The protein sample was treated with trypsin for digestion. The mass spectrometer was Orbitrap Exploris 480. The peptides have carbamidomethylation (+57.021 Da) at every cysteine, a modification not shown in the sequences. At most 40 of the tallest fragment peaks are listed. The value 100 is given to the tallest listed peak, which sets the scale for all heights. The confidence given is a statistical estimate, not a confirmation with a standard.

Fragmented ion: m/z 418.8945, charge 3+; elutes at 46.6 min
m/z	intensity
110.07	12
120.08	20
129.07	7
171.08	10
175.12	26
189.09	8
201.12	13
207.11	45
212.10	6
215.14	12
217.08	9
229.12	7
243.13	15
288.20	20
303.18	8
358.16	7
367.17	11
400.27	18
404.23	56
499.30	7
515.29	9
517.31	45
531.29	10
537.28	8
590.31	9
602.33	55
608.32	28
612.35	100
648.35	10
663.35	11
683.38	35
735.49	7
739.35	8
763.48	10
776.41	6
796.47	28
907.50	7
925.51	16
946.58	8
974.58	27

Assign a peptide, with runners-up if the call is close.
TDLELAPDKPR
How sure: confident

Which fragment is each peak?
175.12: y1+
189.09: a2+
217.08: b2+
358.16: DLE internal
400.27: y3+
515.29: y4+
612.35: y5+
683.38: y6+
796.47: y7+
907.50: y8-H2O+
925.51: y8+

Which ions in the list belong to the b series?
b2.